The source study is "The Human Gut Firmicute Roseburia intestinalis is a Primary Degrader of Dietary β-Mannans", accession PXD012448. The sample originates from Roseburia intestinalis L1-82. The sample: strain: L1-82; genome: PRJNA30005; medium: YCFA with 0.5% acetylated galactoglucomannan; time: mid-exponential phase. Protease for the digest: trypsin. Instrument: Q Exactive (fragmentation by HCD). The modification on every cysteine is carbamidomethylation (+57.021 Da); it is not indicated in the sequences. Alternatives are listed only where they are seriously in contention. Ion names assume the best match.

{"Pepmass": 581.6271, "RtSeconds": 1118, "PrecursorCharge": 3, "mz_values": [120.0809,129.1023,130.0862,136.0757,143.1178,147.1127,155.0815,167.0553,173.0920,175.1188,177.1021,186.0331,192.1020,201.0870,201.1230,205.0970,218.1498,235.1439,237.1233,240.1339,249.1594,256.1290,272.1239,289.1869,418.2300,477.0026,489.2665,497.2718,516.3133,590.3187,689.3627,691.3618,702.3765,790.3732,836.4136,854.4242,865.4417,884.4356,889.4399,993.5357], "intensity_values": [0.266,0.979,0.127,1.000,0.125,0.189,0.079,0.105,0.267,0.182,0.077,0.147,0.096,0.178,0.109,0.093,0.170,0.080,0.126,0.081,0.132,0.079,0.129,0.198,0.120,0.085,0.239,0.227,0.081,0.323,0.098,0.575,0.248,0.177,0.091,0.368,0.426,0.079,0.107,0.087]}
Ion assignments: 120.0809 (imm. F), 129.1023 (y1-18), 130.0862 (y1-17), 136.0757 (imm. Y), 147.1127 (y1), 173.0920 (a2), 177.1021 (GF-28 internal), 201.0870 (b2), 201.1230 (y2-17), 205.0970 (GF internal), 218.1498 (y2), 272.1239 (AEA internal), 289.1869 (y3), 418.2300 (y4), 489.2665 (y5), 590.3187 (y6), 691.3618 (y7), 790.3732 (b7), 836.4136 (y15^2), 854.4242 (y8), 889.4399 (b8)
Possible peptides: {"AEKQGFEVYTTAEAAK": 0.99}
Bond coverage: 11 of 15 | Source protein: Ketol-acid reductoisomerase (NADP(+)) (ilvC, C7GFH3) | Protein positions: 58-73 | Precursor neutral mass: 1741.859 Da | Order not fixed by the main ion series: K3-E7